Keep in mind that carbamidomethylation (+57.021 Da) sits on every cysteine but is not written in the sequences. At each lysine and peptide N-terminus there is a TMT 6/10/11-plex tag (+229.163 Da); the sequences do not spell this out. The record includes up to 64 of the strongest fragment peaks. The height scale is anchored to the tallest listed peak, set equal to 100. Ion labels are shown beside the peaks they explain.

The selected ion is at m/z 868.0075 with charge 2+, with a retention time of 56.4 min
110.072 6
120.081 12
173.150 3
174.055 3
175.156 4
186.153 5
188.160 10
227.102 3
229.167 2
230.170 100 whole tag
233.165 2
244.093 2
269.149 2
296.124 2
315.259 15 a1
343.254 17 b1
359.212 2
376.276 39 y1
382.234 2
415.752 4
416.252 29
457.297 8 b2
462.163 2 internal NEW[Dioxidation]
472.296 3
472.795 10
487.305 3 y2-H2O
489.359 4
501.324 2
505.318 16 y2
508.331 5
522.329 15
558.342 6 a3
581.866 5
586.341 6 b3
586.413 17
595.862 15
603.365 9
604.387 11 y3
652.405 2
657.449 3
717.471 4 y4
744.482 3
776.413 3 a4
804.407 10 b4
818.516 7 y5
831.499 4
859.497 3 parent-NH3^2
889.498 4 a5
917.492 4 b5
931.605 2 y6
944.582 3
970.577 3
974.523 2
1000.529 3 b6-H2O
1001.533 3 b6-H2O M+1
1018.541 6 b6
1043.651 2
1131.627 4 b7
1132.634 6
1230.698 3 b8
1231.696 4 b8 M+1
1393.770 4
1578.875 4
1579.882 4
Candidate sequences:
1) INEW[Dioxidation]LTLVEK (prob. 90%)
Calculated monoisotopic mass: 1733.9969 Da | Explained intensity: 56% | Backbone bonds with an ion: 9 of 9 | From protein: Cytoplasmic dynein 1 heavy chain 1 (Dync1h1, Q9JHU4) | Measured neutral mass: 1734.000 Da | Order not fixed by the main ion series: none

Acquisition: The sample was obtained from Mus musculus. The sample: strain: C57BL/6 background; material: tibialis anterior muscle; health: mixed: healthy and Duchenne muscular dystrophy models; multiplexed genotypes: wild type, mdx, mdx52 (3 mice each); fraction: IEF fraction 55. Enzyme used for proteolysis: trypsin. The instrument in this experiment was Q Exactive; ions were fragmented by HCD.